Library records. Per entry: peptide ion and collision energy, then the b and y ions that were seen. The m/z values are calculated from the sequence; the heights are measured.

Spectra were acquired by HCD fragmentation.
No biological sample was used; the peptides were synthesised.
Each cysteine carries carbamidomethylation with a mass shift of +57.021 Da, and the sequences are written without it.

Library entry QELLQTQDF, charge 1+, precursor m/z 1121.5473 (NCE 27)
BEGIN PEAKS
371.193 (100%) = b3+;
484.277 (56%) = b4+;
612.335 (55%) = b5+;
258.108 (40%) = b2+;
638.278 (38%) = y5+;
510.219 (32%) = y4+;
713.383 (24%) = b6+;
751.362 (22%) = y6+;
409.172 (21%) = y3+;
956.468 (21%) = b8+;
841.441 (15%) = b7+;
864.446 (12%) = y7+;
166.086 (7%) = y1+;
281.113 (6%) = y2+
END PEAKS

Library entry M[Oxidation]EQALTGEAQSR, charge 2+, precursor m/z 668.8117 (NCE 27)
BEGIN PEAKS
748.358 (100%) = y7+;
647.311 (60%) = y6+;
861.442 (60%) = y8+;
932.480 (58%) = y9+;
476.181 (42%) = b4+;
1060.538 (39%) = y10+;
405.144 (37%) = b3+;
277.085 (25%) = b2+;
461.247 (12%) = y4+;
589.265 (12%) = b5+;
262.151 (9%) = y2+;
690.313 (8%) = b6+;
590.289 (7%) = y5+;
390.210 (5%) = y3+;
876.377 (5%) = b8+;
1189.581 (5%) = y11+;
595.294 (4%) = y11++
END PEAKS

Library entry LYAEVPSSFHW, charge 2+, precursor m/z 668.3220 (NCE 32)
BEGIN PEAKS
760.341 (100%) = y6+;
1059.489 (43%) = y9+;
277.155 (38%) = b2+;
342.156 (37%) = y2+;
859.410 (23%) = y7+;
348.192 (18%) = b3+;
477.234 (15%) = b4+;
988.452 (12%) = y8+;
205.097 (6%) = y1+;
489.224 (6%) = y3+;
380.674 (5%) = y6++;
663.289 (5%) = y5+;
576.257 (4%) = y4+;
1222.553 (4%) = y10+;
1131.547 (3%) = b10+;
566.277 (2%) = b10++;
430.208 (1%) = y7++
END PEAKS

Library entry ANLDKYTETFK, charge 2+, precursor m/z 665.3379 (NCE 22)
BEGIN PEAKS
572.798 (100%) = y9++;
186.087 (78%) = b2+;
788.383 (57%) = y6+;
1031.504 (45%) = y8+;
629.819 (44%) = y10++;
395.229 (41%) = y3+;
414.198 (41%) = b4+;
147.113 (37%) = y1+;
294.181 (29%) = y2+;
299.171 (29%) = b3+;
916.477 (29%) = y7+;
625.319 (27%) = y5+;
1144.589 (18%) = y9+;
935.447 (16%) = b8+;
1036.495 (14%) = b9+;
1183.563 (13%) = b10+;
516.256 (12%) = y8++;
524.271 (12%) = y4+;
705.357 (12%) = b6+;
542.293 (10%) = b5+;
458.742 (7%) = y7++;
806.404 (4%) = b7+;
518.751 (3%) = b9++
END PEAKS

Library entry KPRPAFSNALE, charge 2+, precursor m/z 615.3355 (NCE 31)
BEGIN PEAKS
485.267 (100%) = b9++;
541.809 (44%) = b10++;
449.748 (24%) = b8++;
969.526 (23%) = b9+;
261.145 (21%) = y2+;
148.060 (12%) = y1+;
898.489 (7%) = b8+;
697.414 (4%) = b6+;
1082.611 (4%) = b10+;
382.256 (3%) = b3+;
1101.569 (3%) = y10+;
784.446 (2%) = b7+;
226.155 (1%) = b2+;
332.182 (1%) = y3+;
550.346 (1%) = b5+
END PEAKS

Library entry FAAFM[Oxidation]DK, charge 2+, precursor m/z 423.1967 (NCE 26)
BEGIN PEAKS
627.281 (100%) = y5+;
698.318 (55%) = y6+;
219.113 (46%) = b2+;
556.244 (20%) = y4+;
409.175 (11%) = y3+;
262.140 (5%) = y2+;
290.150 (5%) = b3+;
147.113 (2%) = y1+;
314.144 (2%) = y5++
END PEAKS

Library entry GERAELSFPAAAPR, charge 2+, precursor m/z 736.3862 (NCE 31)
BEGIN PEAKS
1129.564 (100%) = b11+;
643.354 (99%) = y12++;
1200.601 (78%) = b12+;
929.520 (76%) = y9+;
816.436 (74%) = y8+;
582.336 (69%) = y6+;
1058.563 (47%) = y10+;
343.172 (44%) = b3+;
272.172 (43%) = y2+;
890.437 (43%) = b8+;
729.404 (42%) = y7+;
543.252 (38%) = b5+;
175.119 (29%) = y1+;
494.248 (17%) = b9++;
343.209 (16%) = y3+;
743.368 (16%) = b7+;
529.767 (14%) = b10++;
1297.654 (14%) = b13+;
565.285 (12%) = b11++;
656.336 (8%) = b6+;
187.071 (7%) = b2+;
414.246 (5%) = y4+
END PEAKS